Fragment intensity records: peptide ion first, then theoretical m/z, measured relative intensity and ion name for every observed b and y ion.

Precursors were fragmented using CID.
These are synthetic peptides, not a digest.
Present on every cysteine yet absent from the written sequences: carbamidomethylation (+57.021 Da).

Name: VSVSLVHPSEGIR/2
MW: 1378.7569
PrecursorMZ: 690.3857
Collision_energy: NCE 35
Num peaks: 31
286.176 1 b3
288.203 2 y2
329.680 2 y6^2+
345.224 6 y3
361.713 1 b7^2+
373.208 3 b4
398.209 7 y7^2+
410.240 1 b8^2+
447.743 3 y8^2+
474.267 2 y4
486.292 7 b5
504.285 5 y9^2+
518.277 3 b10^2+
546.788 4 b11^2+
547.801 16 y10^2+
561.299 6 y5
585.361 6 b6
597.336 19 y11^2+
603.330 6 b12^2+
640.852 9 y12^2+
658.352 100 y6
722.420 26 b7
795.411 73 y7
819.472 4 b8
894.479 35 y8
906.504 14 b9
1007.563 5 y9
1035.547 4 b10
1092.568 1 b11
1094.595 9 y10
1205.652 6 b12

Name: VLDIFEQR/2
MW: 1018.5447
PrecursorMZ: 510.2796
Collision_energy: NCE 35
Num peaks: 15
175.119 2 y1
213.160 20 b2
303.178 6 y2
328.187 24 b3
404.203 2 y6^2+
432.220 14 y3
441.271 18 b4
460.745 3 y7^2+
579.289 53 y4
588.339 7 b5
692.373 18 y5
717.382 4 b6
807.400 100 y6
845.440 4 b7
920.484 3 y7

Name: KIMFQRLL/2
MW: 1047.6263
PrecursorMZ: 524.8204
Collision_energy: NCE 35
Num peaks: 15
242.186 6 b2
245.186 2 y2
338.711 2 y5^2+
373.227 4 b3
401.287 6 y3
402.731 6 b6^2+
459.273 13 b7^2+
460.773 2 y7^2+
529.346 8 y4
648.354 1 b5
676.414 40 y5
804.455 2 b6
807.455 100 y6
917.539 2 b7
920.539 54 y7

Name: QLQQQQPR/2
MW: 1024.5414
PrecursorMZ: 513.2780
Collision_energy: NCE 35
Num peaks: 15
175.119 4 y1
242.150 5 b2
272.172 100 y2
328.677 1 y5^2+
370.208 5 b3
392.707 6 y6^2+
400.230 35 y3
449.249 7 y7^2+
498.267 16 b4
528.289 15 y4
626.326 13 b5
656.347 23 y5
754.384 15 b6
784.406 14 y6
851.437 2 b7

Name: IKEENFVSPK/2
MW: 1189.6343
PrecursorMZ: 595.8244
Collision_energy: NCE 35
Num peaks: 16
242.186 10 b2
244.166 7 y2
331.198 15 y3
371.229 7 b3
430.266 3 y4
500.271 4 b4
539.282 50 y9^2+
577.334 7 y5
614.314 1 b5
691.377 10 y6
761.383 2 b6
820.420 19 y7
860.451 13 b7
947.483 11 b8
949.463 100 y8
1077.557 1 y9

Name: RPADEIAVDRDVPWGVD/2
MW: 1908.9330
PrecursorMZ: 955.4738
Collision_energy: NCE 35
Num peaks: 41
325.198 3 b3
440.225 64 b4
472.235 3 y8^2+
476.214 5 y4
529.749 1 y9^2+
562.296 9 b10^2+
569.268 16 b5
573.267 28 y5
579.283 3 y10^2+
614.801 2 y11^2+
619.810 61 b11^2+
669.344 19 b12^2+
671.344 2 y12^2+
672.335 55 y6
682.352 11 b6
717.870 6 b13^2+
735.865 5 y13^2+
753.389 9 b7
787.362 2 y7
793.378 7 y14^2+
810.910 12 b14^2+
828.897 7 y15^2+
839.421 20 b15^2+
852.457 13 b8
877.423 8 y16^2+
888.955 100 b16^2+
943.463 85 y8
967.484 86 b9
1058.490 9 y9
1123.585 3 b10
1157.559 4 y10
1228.596 9 y11
1238.612 36 b11
1337.681 14 b12
1341.680 25 y12
1434.734 2 b13
1470.722 63 y13
1585.749 11 y14
1620.813 2 b14
1656.786 29 y15
1753.839 11 y16

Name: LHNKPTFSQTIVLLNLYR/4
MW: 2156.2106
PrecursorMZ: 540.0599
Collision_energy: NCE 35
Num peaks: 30
175.119 1 y1
197.452 1 b5^3+
283.158 3 y4^2+
338.182 20 y2
339.700 10 y5^2+
385.537 4 b10^3+
396.242 15 y6^2+
423.231 14 b11^3+
445.777 16 y7^2+
451.266 13 y3
456.254 41 b12^3+
493.288 1 b4
493.949 87 b13^3+
527.277 5 b9^2+
531.643 63 b14^3+
565.309 60 y4
569.658 9 b15^3+
577.801 28 b10^2+
598.349 3 y15^3+
607.352 37 b16^3+
634.343 58 b11^2+
661.707 11 b17^3+
678.393 26 y5
683.878 94 b12^2+
740.420 100 b13^2+
791.477 14 y6
796.962 11 b14^2+
853.983 18 b15^2+
890.546 13 y7
910.525 3 b16^2+

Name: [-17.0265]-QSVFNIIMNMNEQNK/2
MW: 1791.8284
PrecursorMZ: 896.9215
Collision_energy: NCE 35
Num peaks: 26
261.156 1 y2
389.214 3 y3
445.208 5 b4
518.257 6 y4
559.251 13 b5
617.800 1 y10^2+
632.300 17 y5
672.335 100 b6
674.821 3 y11^2+
748.355 22 y12^2+
763.340 14 y6
785.419 52 b7
797.889 3 y13^2+
841.405 3 y14^2+
877.383 44 y7
916.460 12 b8
1008.424 61 y8
1030.503 3 b9
1121.508 63 y9
1161.543 18 b10
1234.592 7 y10
1275.586 2 b11
1348.635 6 y11
1404.629 8 b12
1532.687 3 b13
1646.730 2 b14